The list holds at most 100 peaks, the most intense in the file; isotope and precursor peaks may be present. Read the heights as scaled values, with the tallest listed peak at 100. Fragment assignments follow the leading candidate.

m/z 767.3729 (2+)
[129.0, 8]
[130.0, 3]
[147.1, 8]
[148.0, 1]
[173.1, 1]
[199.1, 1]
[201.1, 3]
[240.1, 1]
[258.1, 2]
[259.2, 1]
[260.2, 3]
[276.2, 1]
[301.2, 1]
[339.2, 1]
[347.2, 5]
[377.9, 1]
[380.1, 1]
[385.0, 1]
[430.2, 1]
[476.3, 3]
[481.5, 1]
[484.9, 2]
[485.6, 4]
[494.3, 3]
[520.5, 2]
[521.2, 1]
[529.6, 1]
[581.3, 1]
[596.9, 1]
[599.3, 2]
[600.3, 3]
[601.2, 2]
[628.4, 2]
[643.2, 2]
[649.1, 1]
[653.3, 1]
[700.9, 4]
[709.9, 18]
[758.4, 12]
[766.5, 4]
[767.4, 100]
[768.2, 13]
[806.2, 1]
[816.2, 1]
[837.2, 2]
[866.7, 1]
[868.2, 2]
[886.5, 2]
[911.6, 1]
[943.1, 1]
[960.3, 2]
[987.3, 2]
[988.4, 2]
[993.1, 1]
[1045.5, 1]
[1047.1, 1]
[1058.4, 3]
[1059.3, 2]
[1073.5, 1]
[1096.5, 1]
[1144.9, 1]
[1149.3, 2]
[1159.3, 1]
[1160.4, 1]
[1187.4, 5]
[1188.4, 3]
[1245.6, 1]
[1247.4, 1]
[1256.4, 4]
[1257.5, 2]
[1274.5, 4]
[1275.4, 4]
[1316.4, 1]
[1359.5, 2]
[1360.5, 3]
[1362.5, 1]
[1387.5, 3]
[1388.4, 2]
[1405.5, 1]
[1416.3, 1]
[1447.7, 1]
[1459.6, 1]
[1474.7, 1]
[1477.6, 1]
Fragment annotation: y1 = 147.1 | y2 = 260.2 | y3 = 347.2 | y4 = 476.3 | y10 = 1149.3 | y11^2 = 653.3 | y12^2 = 709.9 | b3 = 385.0 | b5 = 643.2 | b7 = 886.5 | b8 = 987.3 | b8^2 = 494.3 | b9 = 1058.4 | b10 = 1187.4 | b11 = 1274.5 | b12 = 1387.5 | y1-H2O = 129.0 | b7-H2O = 868.2 | b11-H2O = 1256.4 | a2 = 201.1 | parent-H2O^2 = 758.4 | b8 13C = 988.4 | b9 13C = 1059.3 | b10 13C = 1188.4 | b11 13C = 1275.4 | b12 13C = 1388.4
Putative IDs:
  DLREEDQTAESIK [almost certain]
PTMs: none
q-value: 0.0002
Observed mass: 1532.731 Da

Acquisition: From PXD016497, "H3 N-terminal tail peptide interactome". Sample origin: Xenopus laevis. Sample details: material: egg extract; extract: biotinylated H3.3 N-terminal tail peptide pull-down, streptavidin beads. For digestion, trypsin was used. For these measurements the instrument was Orbitrap Fusion and fragmentation was done by HCD. Fragments were measured at unit resolution, so match them within 0.5 m/z.